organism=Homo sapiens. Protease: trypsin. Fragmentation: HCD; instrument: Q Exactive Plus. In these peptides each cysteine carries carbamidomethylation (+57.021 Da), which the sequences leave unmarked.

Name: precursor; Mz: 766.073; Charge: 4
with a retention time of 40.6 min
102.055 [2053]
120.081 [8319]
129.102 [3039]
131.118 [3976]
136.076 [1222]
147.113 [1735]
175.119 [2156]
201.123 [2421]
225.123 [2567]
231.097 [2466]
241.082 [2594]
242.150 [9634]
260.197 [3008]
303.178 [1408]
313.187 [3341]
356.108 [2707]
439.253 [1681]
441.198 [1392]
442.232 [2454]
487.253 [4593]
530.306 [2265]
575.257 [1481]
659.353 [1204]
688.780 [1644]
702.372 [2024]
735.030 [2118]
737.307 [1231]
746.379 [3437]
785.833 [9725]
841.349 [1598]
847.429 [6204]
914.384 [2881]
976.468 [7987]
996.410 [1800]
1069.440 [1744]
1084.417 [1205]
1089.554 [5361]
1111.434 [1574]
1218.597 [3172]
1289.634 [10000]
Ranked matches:
1. EEDLEDKNNFGAEPPHQN[Deamidated]GECYPNEK: 90%
PTMs: deamidation on N18 | Formula: C128H185N35O51S | Calculated mass: 3060.2679 Da | Backbone bonds with an ion: 8 of 25 | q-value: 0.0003 | Neutral mass: 3060.263 Da | Order not fixed by the main ion series: E1-F10, G11-E13, H16-Q17, G19-Y22, P23-E25
Peak annotations: 147.113 -> y1, 487.253 -> y4, 996.410 -> y8, 1111.434 -> y9, 688.780 -> y11^2, 737.307 -> y12^2, 785.833 -> y13^2, 914.384 -> y16^2, 129.102 -> y1-H2O, 241.082 -> b2-H2O, 356.108 -> b3-H2O, 1069.440 -> b9-H2O, 102.055 -> a1, 231.097 -> a2, 575.257 -> internal-PPHQN[Deamidated], 120.081 -> imm F, 136.076 -> imm Y